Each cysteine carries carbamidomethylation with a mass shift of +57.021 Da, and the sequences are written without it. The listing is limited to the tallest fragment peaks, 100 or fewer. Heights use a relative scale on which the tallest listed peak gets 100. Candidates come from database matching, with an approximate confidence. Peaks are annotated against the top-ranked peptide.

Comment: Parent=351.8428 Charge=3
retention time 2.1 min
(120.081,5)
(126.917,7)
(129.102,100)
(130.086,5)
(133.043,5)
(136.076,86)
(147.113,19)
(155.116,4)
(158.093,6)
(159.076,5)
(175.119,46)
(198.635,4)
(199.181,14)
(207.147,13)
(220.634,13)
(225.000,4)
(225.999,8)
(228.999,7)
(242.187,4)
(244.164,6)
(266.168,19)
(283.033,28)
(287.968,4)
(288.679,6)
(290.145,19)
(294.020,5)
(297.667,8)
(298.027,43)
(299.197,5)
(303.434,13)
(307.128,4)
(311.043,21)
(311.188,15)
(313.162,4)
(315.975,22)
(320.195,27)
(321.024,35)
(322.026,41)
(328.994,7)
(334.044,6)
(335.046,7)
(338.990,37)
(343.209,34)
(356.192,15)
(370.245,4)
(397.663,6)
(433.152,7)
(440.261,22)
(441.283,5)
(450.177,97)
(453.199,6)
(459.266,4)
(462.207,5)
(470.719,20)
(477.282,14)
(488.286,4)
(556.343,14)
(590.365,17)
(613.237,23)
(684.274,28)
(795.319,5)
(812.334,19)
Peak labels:
y1 175.119
y2 290.145
y3 450.177
y4 613.237
y4++ 307.128
y5 684.274
y6 812.334
y7++ 470.719
b2 242.187
b3 370.245
b4 441.283
y1-NH3 158.093
y3-NH3 433.152
y6-NH3 795.319
y6-H2O++ 397.663
y7-NH3++ 462.207
Imm-C(cam) 133.043
Imm-Y 136.076
Shortlist:
  LKQAYCDR | 0.99
Modifications: only the fixed ones
Elemental formula: C44H72N14O14S
Calculated mass: 1052.5073 Da
Cleavages seen: 7 of 7
Species: Stylophora pistillata
Neutral mass: 1052.507 Da
Stretches of unproven order: none

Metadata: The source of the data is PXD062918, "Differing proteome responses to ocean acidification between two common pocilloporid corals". Sample species: Stylophora pistillata. The study asks how two pocilloporid corals, Stylophora pistillata and Pocillopora damicornis, adjust their proteomes to ocean acidification. Colonies were kept for about two months in seawater at control (~480 ppm), moderate (~940 ppm) or high (~2800 ppm) pCO2, and whole-body tissue was analysed by label-free quantitative proteomics with three or more replicates per species and treatment. Tissue lysed in 5% SDS buffer with grinding and sonication, reduced (DTT), alkylated (IAA), ethanol-precipitated, digested with trypsin, C18 SPE desalted; label-free LC-MS/MS on Q Exactive HF (P. damicornis) and Orbitrap Fusion Lumos. Sample details: material: whole body tissue; treatment: seawater pCO2 ~940 ppm; time: 62 days; medium: seawater at 28 C; method: Q Exactive HF, label-free. The sample was digested using trypsin. The fragmentation method was HCD.